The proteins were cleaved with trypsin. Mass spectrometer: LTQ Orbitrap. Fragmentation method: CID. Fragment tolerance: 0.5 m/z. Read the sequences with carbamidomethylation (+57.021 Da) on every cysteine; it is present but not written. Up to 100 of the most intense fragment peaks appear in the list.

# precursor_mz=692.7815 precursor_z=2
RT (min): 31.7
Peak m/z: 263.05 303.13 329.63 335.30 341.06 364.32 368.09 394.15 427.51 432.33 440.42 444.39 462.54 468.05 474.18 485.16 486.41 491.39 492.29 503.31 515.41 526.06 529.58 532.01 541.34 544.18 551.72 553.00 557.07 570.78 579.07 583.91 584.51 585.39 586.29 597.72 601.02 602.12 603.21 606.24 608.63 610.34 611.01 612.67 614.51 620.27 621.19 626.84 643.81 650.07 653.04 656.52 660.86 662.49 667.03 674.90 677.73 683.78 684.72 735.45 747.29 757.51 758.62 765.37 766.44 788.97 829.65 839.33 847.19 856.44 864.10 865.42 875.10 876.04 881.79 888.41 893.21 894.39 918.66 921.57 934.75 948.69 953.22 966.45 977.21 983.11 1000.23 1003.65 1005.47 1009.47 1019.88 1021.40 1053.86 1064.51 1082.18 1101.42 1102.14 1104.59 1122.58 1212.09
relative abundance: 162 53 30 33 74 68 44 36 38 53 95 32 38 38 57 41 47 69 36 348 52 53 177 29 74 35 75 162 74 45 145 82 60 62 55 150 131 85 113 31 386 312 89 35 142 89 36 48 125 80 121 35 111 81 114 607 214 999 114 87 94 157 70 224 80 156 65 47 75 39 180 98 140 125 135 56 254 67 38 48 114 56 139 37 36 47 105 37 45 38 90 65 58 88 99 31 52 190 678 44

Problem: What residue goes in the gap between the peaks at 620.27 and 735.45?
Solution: For a gap of 115.18, the match is aspartate (D), with residue mass 115.03.

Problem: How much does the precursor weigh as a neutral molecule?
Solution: The calculation (m/z − 1.00728) × 2 returns 1383.548 Da.

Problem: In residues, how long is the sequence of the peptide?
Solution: It contains 11 residues.

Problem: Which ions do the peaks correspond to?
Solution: 303.13: y2, 432.33: y3, 503.31: y4, 765.37: y6, 893.21: y7, 1021.40: y8, 1122.58: y9, 263.05: b2, 364.32: b3, 620.27: b5, 735.45: b6, 953.22: b8, 610.34: b10²⁺, 485.16: y4-H2O, 747.29: y6-H2O, 474.18: b4-H2O, 603.21: b5-NH3, 865.42: b7-NH3, 1064.51: b9-H2O, 683.78: precursor-H2O²⁺, 621.19: b5 iso1, 766.44: y6 iso1, 894.39: y7 iso1

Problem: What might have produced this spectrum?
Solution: DM[Oxidation]TQQDFAEHF
Confidence in the match: 0.99
Runners-up: none close

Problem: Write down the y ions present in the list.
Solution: y2, y3, y4, y6, y7, y8 and y9.

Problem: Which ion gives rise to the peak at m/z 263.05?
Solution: The peak at m/z 263.05 comes from b2, that is, the first 2 residues (DM), charge 1+.